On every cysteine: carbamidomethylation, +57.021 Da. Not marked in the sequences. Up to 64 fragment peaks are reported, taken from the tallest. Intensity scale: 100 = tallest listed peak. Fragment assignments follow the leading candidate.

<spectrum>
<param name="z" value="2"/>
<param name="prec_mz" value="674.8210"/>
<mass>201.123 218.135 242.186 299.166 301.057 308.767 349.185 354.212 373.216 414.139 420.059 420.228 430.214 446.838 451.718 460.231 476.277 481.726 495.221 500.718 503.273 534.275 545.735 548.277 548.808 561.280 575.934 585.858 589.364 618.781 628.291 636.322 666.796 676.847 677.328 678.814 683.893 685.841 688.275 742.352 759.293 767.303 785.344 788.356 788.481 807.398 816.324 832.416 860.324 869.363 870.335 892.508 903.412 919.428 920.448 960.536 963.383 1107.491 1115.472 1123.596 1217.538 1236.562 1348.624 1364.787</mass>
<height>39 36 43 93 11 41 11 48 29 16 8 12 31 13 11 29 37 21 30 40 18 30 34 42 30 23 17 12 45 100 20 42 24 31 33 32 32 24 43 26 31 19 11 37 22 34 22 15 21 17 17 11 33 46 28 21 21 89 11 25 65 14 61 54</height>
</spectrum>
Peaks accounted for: 299.166 is b3 | 1107.491 is y10 | 1217.538 is y11-H2O | 1348.624 is parent | 919.428 is y8 | 548.277 is y5 | 201.123 is y2-NH3 | 788.356 is y7-NH3 | 545.735 is y10-NH3^2 | 677.328 is y6 | 430.214 is b4 | 420.228 is y4 | 349.185 is y3
Suggested sequence: LQGMNQEQAMAK
Probability: 99%
Competing matches: none in contention
Formula: C54H93N17O19S2 | Error: -0.0 ppm | Matched intensity: 30% | Backbone bonds with an ion: 7 of 11 | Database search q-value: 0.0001 | Protein match: Unconventional myosin-X (Myo10, F8VQB6) | Position in protein: 1935-1946 | Precursor neutral mass: 1347.627 Da

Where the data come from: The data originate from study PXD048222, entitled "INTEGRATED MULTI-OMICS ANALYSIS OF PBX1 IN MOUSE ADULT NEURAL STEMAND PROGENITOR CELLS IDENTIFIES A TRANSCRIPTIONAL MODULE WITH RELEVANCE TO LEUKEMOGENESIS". The material is from Mus musculus. Proteins lysed in SDS/urea, reduced with TCEP, alkylated with iodoacetamide, digested on S-Trap micro columns with trypsin/Lys-C, desalted on C18 SPE; LC-MS/MS on timsTOF Pro 2; replicate 1 in one batch, replicates 2-3 in a second batch. Proteins were digested with trypsin. The instrument was timsTOF Pro 2. Note that fragments of known charge are reported as if singly charged.